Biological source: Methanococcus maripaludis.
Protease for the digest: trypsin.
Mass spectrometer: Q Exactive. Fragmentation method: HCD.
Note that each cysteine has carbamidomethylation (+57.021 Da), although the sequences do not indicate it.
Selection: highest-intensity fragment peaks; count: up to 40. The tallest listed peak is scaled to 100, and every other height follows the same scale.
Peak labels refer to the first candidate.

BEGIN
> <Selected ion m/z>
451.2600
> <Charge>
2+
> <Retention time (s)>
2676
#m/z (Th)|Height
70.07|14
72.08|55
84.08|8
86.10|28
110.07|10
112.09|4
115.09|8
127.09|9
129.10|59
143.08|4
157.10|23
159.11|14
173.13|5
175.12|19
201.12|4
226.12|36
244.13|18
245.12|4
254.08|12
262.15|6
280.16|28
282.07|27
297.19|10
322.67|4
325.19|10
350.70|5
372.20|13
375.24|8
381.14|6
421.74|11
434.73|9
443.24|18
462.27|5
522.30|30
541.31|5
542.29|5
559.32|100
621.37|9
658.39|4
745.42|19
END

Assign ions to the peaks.
70.07 imm(P), 72.08 imm(V), 86.10 imm(L/I), 112.09 imm(R-NH3), 129.10 a2, 157.10 b2, 173.13 int(SI-CO), 175.12 y1, 201.12 int(SI), 226.12 b3-H2O, 244.13 b3, 245.12 y2-NH3, 262.15 y2, 280.16 y5²⁺, 325.19 b4-H2O, 375.24 y3, 462.27 y4, 541.31 y5-H2O, 542.29 y5-NH3, 559.32 y5, 658.39 y6, 745.42 y7

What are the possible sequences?
* GVSVPSISR (99%)

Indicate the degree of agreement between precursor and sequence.
m/z calculated: 451.2587. Resulting error: +2.8 ppm.

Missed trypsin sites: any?
None were missed.

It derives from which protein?
A-type ATP synthase subunit A (atpA, Q6LYE7), residues 106 to 114.